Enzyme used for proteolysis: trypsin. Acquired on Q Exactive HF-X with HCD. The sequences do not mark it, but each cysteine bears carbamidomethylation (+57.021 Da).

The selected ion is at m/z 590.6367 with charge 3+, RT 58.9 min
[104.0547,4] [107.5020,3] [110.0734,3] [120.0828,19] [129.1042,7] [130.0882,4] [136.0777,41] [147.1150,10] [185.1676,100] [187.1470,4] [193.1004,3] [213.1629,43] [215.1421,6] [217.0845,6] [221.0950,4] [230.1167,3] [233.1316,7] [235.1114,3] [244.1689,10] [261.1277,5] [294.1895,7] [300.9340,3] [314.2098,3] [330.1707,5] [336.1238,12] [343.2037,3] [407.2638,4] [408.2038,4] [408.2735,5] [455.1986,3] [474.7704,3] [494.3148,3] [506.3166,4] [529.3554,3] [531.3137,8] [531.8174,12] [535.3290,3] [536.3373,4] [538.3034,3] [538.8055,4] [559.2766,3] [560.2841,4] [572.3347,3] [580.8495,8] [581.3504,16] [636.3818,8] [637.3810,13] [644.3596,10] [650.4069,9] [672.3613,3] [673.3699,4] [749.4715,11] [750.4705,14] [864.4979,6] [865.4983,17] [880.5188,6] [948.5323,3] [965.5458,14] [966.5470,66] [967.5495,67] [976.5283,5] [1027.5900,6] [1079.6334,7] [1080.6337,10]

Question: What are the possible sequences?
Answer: YGDFPYFMVGVHLPK (0.99)

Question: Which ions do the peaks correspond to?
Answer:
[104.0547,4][Imm-M] [107.5020,3][unknown] [110.0734,3][Imm-H] [120.0828,19][Imm-F] [129.1042,7][y1-H2O] [130.0882,4][y1-NH3] [136.0777,41][Imm-Y] [147.1150,10][y1] [185.1676,100][unknown] [187.1470,4][unknown] [193.1004,3][a2] [213.1629,43][unknown] [215.1421,6][unknown] [217.0845,6][unknown] [221.0950,4][b2] [230.1167,3][unknown] [233.1316,7][unknown] [235.1114,3][unknown] [244.1689,10][y2] [261.1277,5][unknown] [294.1895,7][unknown] [300.9340,3][unknown] [314.2098,3][unknown] [330.1707,5][unknown] [336.1238,12][b3] [343.2037,3][unknown] [407.2638,4][unknown] [408.2038,4][unknown] [408.2735,5][unknown] [455.1986,3][unknown] [474.7704,3][unknown] [494.3148,3][y4] [506.3166,4][unknown] [529.3554,3][unknown] [531.3137,8][unknown] [531.8174,12][unknown] [535.3290,3][unknown] [536.3373,4][unknown] [538.3034,3][unknown] [538.8055,4][unknown] [559.2766,3][unknown] [560.2841,4][unknown] [572.3347,3][unknown] [580.8495,8][unknown] [581.3504,16][unknown] [636.3818,8][unknown] [637.3810,13][unknown] [644.3596,10][y11++] [650.4069,9][y6] [672.3613,3][unknown] [673.3699,4][unknown] [749.4715,11][y7] [750.4705,14][unknown] [864.4979,6][unknown] [865.4983,17][unknown] [880.5188,6][y8] [948.5323,3][unknown] [965.5458,14][unknown] [966.5470,66][unknown] [967.5495,67][unknown] [976.5283,5][unknown] [1027.5900,6][y9] [1079.6334,7][unknown] [1080.6337,10][unknown]
Apparently also in the isolation window: VLTDLTQIFK [z=2] - b2 213.16, b3 314.21, y4 535.33, y5 636.38, y7 864.50, y8 965.55